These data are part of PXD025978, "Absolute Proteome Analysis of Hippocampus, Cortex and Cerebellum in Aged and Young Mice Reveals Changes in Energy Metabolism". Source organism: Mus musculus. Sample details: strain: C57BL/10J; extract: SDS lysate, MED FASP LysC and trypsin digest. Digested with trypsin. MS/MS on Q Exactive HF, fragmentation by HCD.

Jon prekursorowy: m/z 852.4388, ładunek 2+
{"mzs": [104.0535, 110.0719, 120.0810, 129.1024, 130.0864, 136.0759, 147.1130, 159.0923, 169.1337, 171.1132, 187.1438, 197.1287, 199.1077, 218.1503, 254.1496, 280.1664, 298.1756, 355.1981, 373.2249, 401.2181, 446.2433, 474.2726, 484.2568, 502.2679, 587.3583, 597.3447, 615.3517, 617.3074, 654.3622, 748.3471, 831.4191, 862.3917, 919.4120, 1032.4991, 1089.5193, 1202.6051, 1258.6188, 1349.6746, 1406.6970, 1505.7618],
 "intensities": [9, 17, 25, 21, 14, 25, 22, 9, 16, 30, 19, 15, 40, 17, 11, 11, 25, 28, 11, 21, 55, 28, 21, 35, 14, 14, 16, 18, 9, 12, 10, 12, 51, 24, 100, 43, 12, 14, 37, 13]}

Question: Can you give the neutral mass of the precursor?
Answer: It is 1702.863 Da, since (m/z − 1.00728) × 2 gives that value.

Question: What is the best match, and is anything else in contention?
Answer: TPVGFIGLGNMGNPMAK 0.99

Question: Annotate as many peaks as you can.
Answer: 147.1130 y1 | 218.1503 y2 | 446.2433 y4 | 617.3074 y6 | 748.3471 y7 | 862.3917 y8 | 919.4120 y9 | 1032.4991 y10 | 1089.5193 y11 | 1202.6051 y12 | 1349.6746 y13 | 1406.6970 y14 | 1505.7618 y15 | 199.1077 b2 | 298.1756 b3 | 355.1981 b4 | 502.2679 b5 | 615.3517 b6 | 1258.6188 b13 | 129.1024 y1-H2O | 130.0864 y1-NH3 | 280.1664 b3-H2O | 484.2568 b5-H2O | 597.3447 b6-H2O | 654.3622 b7-H2O | 171.1132 a2 | 474.2726 a5 | 587.3583 a6 | 169.1337 PV-CO internal | 197.1287 PV internal | 254.1496 PVG internal | 401.2181 PVGF internal | 104.0535 immonium M | 120.0810 immonium F

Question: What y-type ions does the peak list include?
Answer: y1, y2, y4, y6, y7, y8, y9, y10, y11, y12, y13, y14 and y15.